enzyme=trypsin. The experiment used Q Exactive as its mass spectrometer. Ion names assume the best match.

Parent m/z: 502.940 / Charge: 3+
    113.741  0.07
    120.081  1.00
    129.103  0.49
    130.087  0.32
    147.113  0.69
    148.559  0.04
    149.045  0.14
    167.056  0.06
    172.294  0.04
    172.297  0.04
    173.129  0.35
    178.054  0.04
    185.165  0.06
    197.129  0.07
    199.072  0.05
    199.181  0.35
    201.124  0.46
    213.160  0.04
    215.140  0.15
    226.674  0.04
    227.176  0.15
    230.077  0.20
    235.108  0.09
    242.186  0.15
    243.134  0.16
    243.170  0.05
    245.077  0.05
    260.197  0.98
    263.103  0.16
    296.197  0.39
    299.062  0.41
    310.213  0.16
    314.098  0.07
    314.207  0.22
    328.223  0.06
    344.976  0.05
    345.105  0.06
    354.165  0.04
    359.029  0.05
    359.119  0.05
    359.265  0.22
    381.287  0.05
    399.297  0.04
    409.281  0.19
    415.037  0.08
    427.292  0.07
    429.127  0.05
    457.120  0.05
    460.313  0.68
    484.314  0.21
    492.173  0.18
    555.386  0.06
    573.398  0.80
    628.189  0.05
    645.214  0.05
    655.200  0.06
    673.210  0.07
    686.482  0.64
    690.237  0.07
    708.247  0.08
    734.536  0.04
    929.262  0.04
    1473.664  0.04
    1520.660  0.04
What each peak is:
147.113 → y1 +K
260.197 → y2 +L
359.265 → y3 +V
460.313 → y4 +T
573.398 → y5 +L
686.482 → y6 +L
263.103 → b2 +FD
492.173 → b4 +ND
708.247 → b6 +ES
129.103 → y1-H2O
130.087 → y1-NH3
242.186 → y2-H2O
243.170 → y2-NH3
555.386 → y5-H2O
690.237 → b6-H2O
235.108 → a2
173.129 → internal-SL-CO
185.165 → internal-VL-CO
197.129 → internal-LT-H2O
199.181 → internal-LL-CO
201.124 → internal-SL
213.160 → internal-VL
215.140 → internal-LT
227.176 → internal-LL
230.077 → internal-DN
245.077 → internal-DE
296.197 → internal-SLL-H2O
310.213 → internal-LLT-H2O
314.207 → internal-SLL
328.223 → internal-LLT
345.105 → internal-DND
359.119 → internal-NDE
427.292 → internal-SLLL
120.081 → imm(F)
First choice: FDNDESLLLTVLK - near certain, 99%
Modifications: none; Theoretical neutral mass: 1505.7977 Da; Backbone bonds with an ion: 9 of 12; Neutral mass: 1505.798 Da